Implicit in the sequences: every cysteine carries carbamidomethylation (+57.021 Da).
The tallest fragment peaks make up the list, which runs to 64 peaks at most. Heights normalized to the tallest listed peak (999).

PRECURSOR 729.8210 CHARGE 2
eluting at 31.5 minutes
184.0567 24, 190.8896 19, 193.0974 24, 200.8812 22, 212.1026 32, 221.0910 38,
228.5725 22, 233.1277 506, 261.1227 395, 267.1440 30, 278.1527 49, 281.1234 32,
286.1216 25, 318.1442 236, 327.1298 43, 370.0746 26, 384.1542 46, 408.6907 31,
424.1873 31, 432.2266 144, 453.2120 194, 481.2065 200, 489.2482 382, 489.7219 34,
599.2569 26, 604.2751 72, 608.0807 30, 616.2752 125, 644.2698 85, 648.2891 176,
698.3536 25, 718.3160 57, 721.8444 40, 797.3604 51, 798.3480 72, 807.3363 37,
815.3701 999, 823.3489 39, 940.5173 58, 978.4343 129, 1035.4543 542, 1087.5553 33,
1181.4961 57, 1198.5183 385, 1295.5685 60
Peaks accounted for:
ion	m/z
YG-CO internal	193.0974
PN internal	212.1026
YG internal	221.0910
a2	233.1277
b2	261.1227
y2	278.1527
PGM internal	286.1216
y3-NH3	318.1442
PND internal	327.1298
YGY internal	384.1542
b3	424.1873
y4	432.2266
a4	453.2120
b4	481.2065
y5	489.2482
y9^2	489.7219
y6	604.2751
a5	616.2752
b5	644.2698
y12^2	648.2891
y7	718.3160
y8-H2O	797.3604
y8-NH3	798.3480
y8	815.3701
y9	978.4343
y10	1035.4543
b11	1181.4961
y11	1198.5183
y12	1295.5685
Best candidate: YPYGYPNDGPGMK
Estimated confidence: 0.99
Could also be: none
Mods: none
Molecular formula: C67H91N15O20S
Calculated mass: 1457.6286 Da
Matched intensity: 91%
Protein: Uncharacterized protein (CTHT_0034390, G0S669)
Location: 243-255

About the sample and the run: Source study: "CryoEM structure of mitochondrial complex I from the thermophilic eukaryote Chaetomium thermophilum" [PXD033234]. Species: Thermochaetoides thermophila. Conditions of this sample: material: purified mitochondrial complex I. Protease used: trypsin. MS2 spectra: HCD, acquired on Orbitrap Fusion Lumos.